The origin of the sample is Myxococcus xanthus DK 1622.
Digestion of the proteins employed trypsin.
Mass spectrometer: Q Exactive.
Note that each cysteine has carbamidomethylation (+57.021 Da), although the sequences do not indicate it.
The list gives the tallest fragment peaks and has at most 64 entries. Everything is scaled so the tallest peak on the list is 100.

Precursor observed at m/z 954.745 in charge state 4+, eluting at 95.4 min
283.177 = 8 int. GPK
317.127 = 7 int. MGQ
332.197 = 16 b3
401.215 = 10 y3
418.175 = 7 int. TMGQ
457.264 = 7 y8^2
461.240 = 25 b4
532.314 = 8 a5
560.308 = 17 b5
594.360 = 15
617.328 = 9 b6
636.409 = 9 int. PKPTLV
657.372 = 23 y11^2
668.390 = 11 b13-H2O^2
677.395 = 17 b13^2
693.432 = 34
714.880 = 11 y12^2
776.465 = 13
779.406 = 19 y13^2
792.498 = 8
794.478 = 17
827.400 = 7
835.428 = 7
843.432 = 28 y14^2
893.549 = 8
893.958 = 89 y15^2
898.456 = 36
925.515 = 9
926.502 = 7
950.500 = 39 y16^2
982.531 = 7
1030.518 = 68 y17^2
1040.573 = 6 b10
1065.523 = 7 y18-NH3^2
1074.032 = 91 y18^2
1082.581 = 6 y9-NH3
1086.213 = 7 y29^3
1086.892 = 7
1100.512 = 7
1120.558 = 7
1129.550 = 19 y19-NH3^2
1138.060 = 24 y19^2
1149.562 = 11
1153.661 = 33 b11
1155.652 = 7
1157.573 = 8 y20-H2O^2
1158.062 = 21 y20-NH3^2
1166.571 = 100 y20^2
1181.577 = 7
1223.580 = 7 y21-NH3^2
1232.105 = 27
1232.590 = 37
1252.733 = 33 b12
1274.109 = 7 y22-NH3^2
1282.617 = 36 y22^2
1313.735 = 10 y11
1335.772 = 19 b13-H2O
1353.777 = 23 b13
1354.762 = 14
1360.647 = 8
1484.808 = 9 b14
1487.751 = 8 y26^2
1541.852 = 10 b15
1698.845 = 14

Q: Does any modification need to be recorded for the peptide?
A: The answer is no.

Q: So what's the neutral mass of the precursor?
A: Take the m/z, subtract 1.00728, multiply what remains by 4, and you get 3814.951 Da.

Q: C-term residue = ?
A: Arginine, written R.

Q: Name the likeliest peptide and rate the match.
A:
1) AFLEVGPKPTLVTMGQSCITQEDTLWVGSLRPER, 99%

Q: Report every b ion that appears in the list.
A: b3, b4, b5, b6, b10, b11, b12, b13, b14 and b15.

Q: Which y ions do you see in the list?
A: y3, y8, y11, y12, y13, y14, y15, y16, y17, y18, y19, y20, y22, y26 and y29.

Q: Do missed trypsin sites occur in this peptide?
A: There are none.

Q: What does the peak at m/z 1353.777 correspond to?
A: m/z 1353.777 is assigned as b13, that is, the first 13 residues (AFLEVGPKPTLVT), charge 1+.